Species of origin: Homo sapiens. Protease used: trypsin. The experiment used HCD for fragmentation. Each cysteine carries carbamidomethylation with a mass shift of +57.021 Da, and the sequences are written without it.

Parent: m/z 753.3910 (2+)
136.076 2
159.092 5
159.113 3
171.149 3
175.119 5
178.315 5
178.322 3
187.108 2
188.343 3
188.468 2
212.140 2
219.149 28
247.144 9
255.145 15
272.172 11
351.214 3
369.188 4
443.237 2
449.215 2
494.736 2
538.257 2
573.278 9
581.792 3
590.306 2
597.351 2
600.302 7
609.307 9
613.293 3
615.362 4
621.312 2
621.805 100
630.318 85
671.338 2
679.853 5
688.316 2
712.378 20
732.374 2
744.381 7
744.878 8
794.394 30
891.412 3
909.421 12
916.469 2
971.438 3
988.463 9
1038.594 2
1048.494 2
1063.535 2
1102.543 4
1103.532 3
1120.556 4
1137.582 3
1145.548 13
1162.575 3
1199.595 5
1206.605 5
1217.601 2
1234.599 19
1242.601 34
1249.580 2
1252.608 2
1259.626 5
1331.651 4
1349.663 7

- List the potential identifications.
  FVPPRDGFFGNPR
Posterior probability: 90%

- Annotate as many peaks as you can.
  175.119 → y1+
272.172 → y2+
443.237 → y4+
590.306 → y5+
369.188 → y6++
794.394 → y7+
909.421 → y8+
1162.575 → y10+
581.792 → y10++
1259.626 → y11+
630.318 → y11++
679.853 → y12++
247.144 → b2+
597.351 → b5+
712.378 → b6+
916.469 → b8+
1063.535 → b9+
1120.556 → b10+
1234.599 → b11+
1331.651 → b12+
255.145 → y2-NH3+
573.278 → y5-NH3+
891.412 → y8-H2O+
1048.494 → y9-NH3+
1145.548 → y10-NH3+
1242.601 → y11-NH3+
621.312 → y11-H2O++
621.805 → y11-NH3++
671.338 → y12-NH3++
1102.543 → b10-H2O+
1103.532 → b10-NH3+
219.149 → a2+
1206.605 → a11+
744.381 → p-H2O++
744.878 → p-NH3++
351.214 → int PPR

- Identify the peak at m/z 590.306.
  The ion y5+ gives the peak at m/z 590.306; it corresponds to the last 5 residues (FGNPR), charge 1+.

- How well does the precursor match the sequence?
  From the calculated m/z, 753.3860, an error of +6.6 ppm follows.